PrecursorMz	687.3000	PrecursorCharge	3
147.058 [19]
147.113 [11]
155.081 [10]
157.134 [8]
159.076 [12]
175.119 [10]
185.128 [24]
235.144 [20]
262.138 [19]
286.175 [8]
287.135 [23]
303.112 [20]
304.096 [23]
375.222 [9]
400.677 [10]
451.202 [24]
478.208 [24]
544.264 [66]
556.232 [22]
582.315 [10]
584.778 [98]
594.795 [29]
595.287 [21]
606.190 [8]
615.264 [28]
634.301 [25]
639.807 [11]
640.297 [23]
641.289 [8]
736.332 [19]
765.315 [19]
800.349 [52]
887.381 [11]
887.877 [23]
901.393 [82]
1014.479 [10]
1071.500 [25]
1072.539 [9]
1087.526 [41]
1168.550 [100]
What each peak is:
175.119  y1 +R
478.208  y3 +C[Propionamide]E
615.264  y4 +H
800.349  y6 +GQ
400.677  y6^2+
901.393  y7 +T
451.202  y7^2+
1014.479  y8 +I
1071.500  y9 +G
1168.550  y10 +P
584.778  y10^2+
887.381  y14^2+
159.076  b2 +TG
287.135  b3 +Q
639.807  y11-18^2+
640.297  y11-17^2+
155.081  internal PG
303.112  internal QC[Propionamide]
304.096  internal C[Propionamide]E
887.877  y14^2+ 13C
First choice: TGQC[Propionamide]EC[Propionamide]QPGITGQHC[Propionamide]ER
Confidence in the match: 90%
Mods: propionamide on C4, propionamide on C6 and propionamide on C15
Chemical formula: C80H130N28O30S3
Share of listed intensity explained: 61%
Cleavages seen: 10 of 16
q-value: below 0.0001
From protein: Laminin subunit gamma-1 (LAMC1, P11047)
Location: 951-967
Observed mass: 2058.878 Da
Order not shown by the fragments: T1-G2, C4-Q7, G12-Q13, C15-E16

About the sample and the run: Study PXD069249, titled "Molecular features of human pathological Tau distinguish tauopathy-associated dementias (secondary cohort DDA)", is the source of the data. Material from Homo sapiens was analysed. Recorded for this sample: material: brain tissue, Brodmann area 39; extract: sarkosyl-insoluble fraction; clinical group: Pick's disease. Peptides were produced with trypsin as the protease. Instrument and fragmentation method: Q Exactive HF, HCD.